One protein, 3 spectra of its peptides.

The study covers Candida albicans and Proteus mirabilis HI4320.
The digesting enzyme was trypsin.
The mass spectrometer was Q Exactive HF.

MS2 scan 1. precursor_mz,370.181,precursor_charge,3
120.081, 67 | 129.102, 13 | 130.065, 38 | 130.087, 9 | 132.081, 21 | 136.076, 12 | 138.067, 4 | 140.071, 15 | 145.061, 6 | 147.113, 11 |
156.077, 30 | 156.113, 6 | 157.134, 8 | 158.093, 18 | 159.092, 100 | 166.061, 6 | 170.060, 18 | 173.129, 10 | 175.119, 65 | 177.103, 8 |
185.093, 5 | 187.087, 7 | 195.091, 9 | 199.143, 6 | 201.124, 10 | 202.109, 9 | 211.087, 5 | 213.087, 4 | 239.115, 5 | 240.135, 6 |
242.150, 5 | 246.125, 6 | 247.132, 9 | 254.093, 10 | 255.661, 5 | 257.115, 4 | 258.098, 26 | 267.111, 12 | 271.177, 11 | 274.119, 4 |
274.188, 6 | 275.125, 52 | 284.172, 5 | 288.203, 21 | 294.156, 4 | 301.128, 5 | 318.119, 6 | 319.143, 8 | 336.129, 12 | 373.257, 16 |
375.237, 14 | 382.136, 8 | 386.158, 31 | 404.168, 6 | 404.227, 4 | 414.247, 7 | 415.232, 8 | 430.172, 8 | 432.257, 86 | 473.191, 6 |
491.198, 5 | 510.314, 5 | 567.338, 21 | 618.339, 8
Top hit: HHESWGSLR - confident, 99%
Matched peaks:
120.081, 67 none | 129.102, 13 none | 130.065, 38 none | 130.087, 9 none | 132.081, 21 none | 136.076, 12 none | 138.067, 4 b2^2+ | 140.071, 15 none | 145.061, 6 int GS | 147.113, 11 none |
156.077, 30 none | 156.113, 6 none | 157.134, 8 none | 158.093, 18 y1-NH3 | 159.092, 100 immonium W | 166.061, 6 none | 170.060, 18 none | 173.129, 10 int SL-CO | 175.119, 65 y1 | 177.103, 8 none |
185.093, 5 none | 187.087, 7 none | 195.091, 9 none | 199.143, 6 none | 201.124, 10 int SL | 202.109, 9 none | 211.087, 5 none | 213.087, 4 none | 239.115, 5 int HE-CO | 240.135, 6 none |
242.150, 5 none | 246.125, 6 int SW-CO | 247.132, 9 a2 | 254.093, 10 none | 255.661, 5 none | 257.115, 4 b2-H2O | 258.098, 26 none | 267.111, 12 int HE | 271.177, 11 y2-NH3 | 274.119, 4 int SW |
274.188, 6 none | 275.125, 52 b2 | 284.172, 5 none | 288.203, 21 y2 | 294.156, 4 none | 301.128, 5 none | 318.119, 6 none | 319.143, 8 none | 336.129, 12 none | 373.257, 16 none |
375.237, 14 y3 | 382.136, 8 none | 386.158, 31 b3-H2O | 404.168, 6 b3 | 404.227, 4 none | 414.247, 7 y4-H2O | 415.232, 8 y4-NH3 | 430.172, 8 none | 432.257, 86 y4 | 473.191, 6 b4-H2O |
491.198, 5 b4 | 510.314, 5 none | 567.338, 21 none | 618.339, 8 y5

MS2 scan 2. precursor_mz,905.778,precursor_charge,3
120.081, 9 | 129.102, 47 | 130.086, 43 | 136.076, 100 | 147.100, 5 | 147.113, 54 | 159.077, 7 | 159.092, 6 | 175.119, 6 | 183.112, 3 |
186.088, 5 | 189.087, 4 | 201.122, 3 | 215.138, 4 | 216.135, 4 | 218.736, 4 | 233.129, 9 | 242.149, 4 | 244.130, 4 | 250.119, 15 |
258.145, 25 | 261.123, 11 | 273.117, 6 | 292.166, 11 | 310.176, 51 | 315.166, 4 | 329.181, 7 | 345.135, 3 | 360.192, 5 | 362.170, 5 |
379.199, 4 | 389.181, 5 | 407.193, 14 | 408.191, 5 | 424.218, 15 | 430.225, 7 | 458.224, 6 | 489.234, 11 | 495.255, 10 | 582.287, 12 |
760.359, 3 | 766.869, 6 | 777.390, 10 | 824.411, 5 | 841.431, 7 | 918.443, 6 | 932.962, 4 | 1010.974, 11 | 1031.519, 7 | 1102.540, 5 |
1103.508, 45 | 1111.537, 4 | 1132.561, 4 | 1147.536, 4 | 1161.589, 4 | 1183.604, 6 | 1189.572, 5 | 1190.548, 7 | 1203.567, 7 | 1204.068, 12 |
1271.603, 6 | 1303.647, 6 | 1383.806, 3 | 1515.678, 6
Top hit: SGLAEYRPNDSWRPYVEISANYK - confident, 99%
Matched peaks:
120.081, 9 none | 129.102, 47 y1-H2O | 130.086, 43 y1-NH3 | 136.076, 100 immonium Y | 147.100, 5 none | 147.113, 54 y1 | 159.077, 7 int SA | 159.092, 6 immonium W | 175.119, 6 none | 183.112, 3 int IS-H2O |
186.088, 5 int AN | 189.087, 4 none | 201.122, 3 int IS | 215.138, 4 none | 216.135, 4 none | 218.736, 4 none | 233.129, 9 int PY-CO | 242.149, 4 int GLA | 244.130, 4 none | 250.119, 15 none |
258.145, 25 b3 | 261.123, 11 int PY | 273.117, 6 int SAN | 292.166, 11 y2-H2O | 310.176, 51 y2 | 315.166, 4 none | 329.181, 7 b4 | 345.135, 3 none | 360.192, 5 int PYV | 362.170, 5 none |
379.199, 4 none | 389.181, 5 none | 407.193, 14 y3-NH3 | 408.191, 5 none | 424.218, 15 y3 | 430.225, 7 none | 458.224, 6 b5 | 489.234, 11 int PYVE | 495.255, 10 y4 | 582.287, 12 y5 |
760.359, 3 b7-NH3 | 766.869, 6 b13^2+ | 777.390, 10 b7 | 824.411, 5 y7 | 841.431, 7 none | 918.443, 6 none | 932.962, 4 none | 1010.974, 11 b17^2+ | 1031.519, 7 none | 1102.540, 5 none |
1103.508, 45 b10 | 1111.537, 4 none | 1132.561, 4 none | 1147.536, 4 none | 1161.589, 4 none | 1183.604, 6 y10 | 1189.572, 5 none | 1190.548, 7 b11 | 1203.567, 7 b21^2+ | 1204.068, 12 b21^2+ iso1 |
1271.603, 6 none | 1303.647, 6 none | 1383.806, 3 none | 1515.678, 6 b13-NH3

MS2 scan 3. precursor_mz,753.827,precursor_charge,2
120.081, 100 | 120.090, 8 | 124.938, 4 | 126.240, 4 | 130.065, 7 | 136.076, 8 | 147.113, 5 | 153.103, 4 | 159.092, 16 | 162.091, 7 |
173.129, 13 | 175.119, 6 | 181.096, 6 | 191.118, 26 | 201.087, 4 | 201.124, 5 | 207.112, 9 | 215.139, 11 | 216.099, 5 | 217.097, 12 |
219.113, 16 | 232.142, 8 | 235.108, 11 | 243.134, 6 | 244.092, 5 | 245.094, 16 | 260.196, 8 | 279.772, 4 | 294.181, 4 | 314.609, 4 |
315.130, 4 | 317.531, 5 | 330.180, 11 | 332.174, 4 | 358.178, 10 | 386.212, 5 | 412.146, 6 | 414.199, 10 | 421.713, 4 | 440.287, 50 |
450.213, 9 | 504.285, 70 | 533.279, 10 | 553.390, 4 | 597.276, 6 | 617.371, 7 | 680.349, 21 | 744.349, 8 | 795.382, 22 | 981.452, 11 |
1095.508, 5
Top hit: FAENWDFFAM(ox)GR - confident, 99%
Matched peaks:
120.081, 100 immonium F | 120.090, 8 none | 124.938, 4 none | 126.240, 4 none | 130.065, 7 none | 136.076, 8 none | 147.113, 5 none | 153.103, 4 none | 159.092, 16 immonium W | 162.091, 7 none |
173.129, 13 none | 175.119, 6 y1 | 181.096, 6 none | 191.118, 26 a2 | 201.087, 4 none | 201.124, 5 none | 207.112, 9 none | 215.139, 11 none | 216.099, 5 none | 217.097, 12 none |
219.113, 16 b2 | 232.142, 8 y2 | 235.108, 11 none | 243.134, 6 none | 244.092, 5 none | 245.094, 16 none | 260.196, 8 none | 279.772, 4 none | 294.181, 4 none | 314.609, 4 none |
315.130, 4 int AEN | 317.531, 5 none | 330.180, 11 none | 332.174, 4 none | 358.178, 10 none | 386.212, 5 y4-CH4SO | 412.146, 6 none | 414.199, 10 none | 421.713, 4 none | 440.287, 50 none |
450.213, 9 y4 | 504.285, 70 none | 533.279, 10 none | 553.390, 4 none | 597.276, 6 y5 | 617.371, 7 none | 680.349, 21 y6-CH4SO | 744.349, 8 y6 | 795.382, 22 y7-CH4SO | 981.452, 11 y8-CH4SO |
1095.508, 5 none

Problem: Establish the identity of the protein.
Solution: MltA-interacting protein (mipA, B4EXT9, Proteus mirabilis).

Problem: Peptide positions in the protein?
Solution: HHESWGSLR (119-127), SGLAEYRPNDSWRPYVEISANYK (186-208), FAENWDFFAMGR (209-220).

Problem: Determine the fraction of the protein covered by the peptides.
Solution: 44 of 250 amino acid residues (18%).